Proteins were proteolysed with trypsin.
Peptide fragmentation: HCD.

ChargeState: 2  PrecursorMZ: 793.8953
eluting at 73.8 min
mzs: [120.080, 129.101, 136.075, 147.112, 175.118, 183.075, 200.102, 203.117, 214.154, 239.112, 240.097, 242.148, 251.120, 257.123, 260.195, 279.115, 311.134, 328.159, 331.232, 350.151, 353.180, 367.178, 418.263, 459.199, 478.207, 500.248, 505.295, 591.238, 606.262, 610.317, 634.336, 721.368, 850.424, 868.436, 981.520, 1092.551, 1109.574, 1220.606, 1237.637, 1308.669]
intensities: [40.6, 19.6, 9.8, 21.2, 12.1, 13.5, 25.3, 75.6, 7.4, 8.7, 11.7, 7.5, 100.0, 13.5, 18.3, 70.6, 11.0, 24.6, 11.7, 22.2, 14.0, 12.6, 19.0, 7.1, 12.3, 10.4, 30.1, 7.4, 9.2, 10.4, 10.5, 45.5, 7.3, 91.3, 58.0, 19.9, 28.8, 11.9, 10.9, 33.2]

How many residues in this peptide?
The peptide is 14 residues long.

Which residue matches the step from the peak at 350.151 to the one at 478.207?
The observed gap, 128.056, agrees with the residue mass of glutamine (Q), 128.059.

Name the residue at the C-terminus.
K (lysine).

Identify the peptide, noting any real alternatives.
FMAQQIFSESSALK, 0.99

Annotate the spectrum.
* 147.112 = y1
* 260.195 = y2
* 331.232 = y3
* 418.263 = y4
* 505.295 = y5
* 634.336 = y6
* 721.368 = y7
* 868.436 = y8
* 981.520 = y9
* 1109.574 = y10
* 1237.637 = y11
* 1308.669 = y12
* 279.115 = b2
* 350.151 = b3
* 478.207 = b4
* 606.262 = b5
* 129.101 = y1-18
* 850.424 = y8-18
* 1092.551 = y10-17
* 1220.606 = y11-17
* 610.317 = y11-18^2
* 251.120 = a2
* 200.102 = internal AQ
* 214.154 = internal QI-28
* 242.148 = internal QI
* 257.123 = internal QQ
* 328.159 = internal AQQ
* 459.199 = internal MAQQ
* 120.080 = F immonium

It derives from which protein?
Acrosomal protein KIAA1210 (KIAA1210, Q9ULL0), residues 1199 to 1212.

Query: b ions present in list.
b2, b3, b4 and b5.

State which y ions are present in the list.
y1, y2, y3, y4, y5, y6, y7, y8, y9, y10, y11 and y12.